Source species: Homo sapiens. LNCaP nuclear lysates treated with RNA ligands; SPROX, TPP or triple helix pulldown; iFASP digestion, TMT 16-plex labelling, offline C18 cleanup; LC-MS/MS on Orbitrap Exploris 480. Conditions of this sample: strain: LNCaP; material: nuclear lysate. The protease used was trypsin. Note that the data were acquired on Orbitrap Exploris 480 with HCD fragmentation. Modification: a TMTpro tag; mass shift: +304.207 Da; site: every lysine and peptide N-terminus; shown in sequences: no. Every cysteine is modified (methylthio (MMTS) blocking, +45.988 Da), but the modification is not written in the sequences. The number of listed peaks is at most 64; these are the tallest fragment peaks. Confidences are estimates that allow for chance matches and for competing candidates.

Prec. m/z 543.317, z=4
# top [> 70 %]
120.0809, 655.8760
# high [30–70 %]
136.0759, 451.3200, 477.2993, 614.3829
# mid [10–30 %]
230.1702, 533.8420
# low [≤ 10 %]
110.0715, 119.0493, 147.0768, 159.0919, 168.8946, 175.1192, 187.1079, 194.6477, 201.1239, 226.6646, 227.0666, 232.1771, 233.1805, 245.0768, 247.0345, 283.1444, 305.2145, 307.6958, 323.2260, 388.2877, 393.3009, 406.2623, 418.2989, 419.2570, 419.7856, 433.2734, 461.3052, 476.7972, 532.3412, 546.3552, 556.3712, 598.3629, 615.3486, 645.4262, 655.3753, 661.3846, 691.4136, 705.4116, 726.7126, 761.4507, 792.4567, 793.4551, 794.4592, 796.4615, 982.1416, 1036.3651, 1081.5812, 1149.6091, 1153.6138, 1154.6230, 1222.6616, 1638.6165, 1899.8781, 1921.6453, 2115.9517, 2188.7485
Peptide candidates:
1. TKDIEDVFYK, probability 99%
Elemental formula: C82[13C]21H163N15[15N]6O28; Explained intensity: 73%; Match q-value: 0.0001; Source protein: Serine/arginine-rich splicing factor 1 (SRSF1, Q07955); Taxon: Homo sapiens; Neutral mass: 2169.239 Da; Residues the ladder does not order: none
Ion assignments: 120.0809 is immonium F, 655.8760 is b6 2+, 136.0759 is immonium Y, 451.3200 is y1, 477.2993 is b3 2+, 614.3829 is y2, 533.8420 is b4 2+, 305.2145 is intact tag, 761.4507 is y3, 419.7856 is b2 2+, 598.3629 is b5 2+, 705.4116 is b7 2+, 227.0666 is int(ED-H2O), 307.6958 is y2 2+, 406.2623 is b1, 245.0768 is int(ED)